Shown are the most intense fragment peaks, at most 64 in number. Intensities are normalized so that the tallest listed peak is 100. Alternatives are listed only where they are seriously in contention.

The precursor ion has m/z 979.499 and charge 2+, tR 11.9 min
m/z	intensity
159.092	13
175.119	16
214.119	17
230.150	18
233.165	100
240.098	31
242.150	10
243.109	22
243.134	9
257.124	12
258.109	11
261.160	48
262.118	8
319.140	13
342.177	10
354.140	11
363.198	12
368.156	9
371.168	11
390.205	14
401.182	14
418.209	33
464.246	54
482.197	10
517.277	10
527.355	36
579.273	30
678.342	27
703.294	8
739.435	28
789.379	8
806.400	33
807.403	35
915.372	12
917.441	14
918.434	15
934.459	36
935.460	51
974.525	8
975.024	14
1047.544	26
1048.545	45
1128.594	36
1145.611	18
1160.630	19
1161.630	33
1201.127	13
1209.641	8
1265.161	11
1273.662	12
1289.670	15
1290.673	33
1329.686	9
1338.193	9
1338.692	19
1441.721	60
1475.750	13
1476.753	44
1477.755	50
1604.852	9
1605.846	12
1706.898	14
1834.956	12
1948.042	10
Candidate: VNFGVPSEPYEPDPLAVK [90%]
Formula: C91H136N20O28
Theoretical neutral mass: 1956.9833 Da
Bonds covered: 6 of 17
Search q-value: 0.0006
Marked peaks: 527.355 -> y5, 739.435 -> y7, 1128.594 -> y10, 1441.721 -> y13, 214.119 -> b2, 418.209 -> b4, 517.277 -> b5, 401.182 -> b4-NH3
Likely co-fragmented peptide: FLEQQNQVLQTKWELLQQVDTSTR (3+), giving 175.119 -> y1, 261.160 -> b2, 363.198 -> y3, 390.205 -> b3, 464.246 -> y4, 579.273 -> y5, 678.342 -> y6, 806.400 -> y7, 934.459 -> y8, 1047.544 -> y9, 1160.630 -> y10, 1289.670 -> y11, 1329.686 -> b11, 1475.750 -> y12

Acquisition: Digestion of the proteins employed trypsin. Recorded on Orbitrap Exploris 240.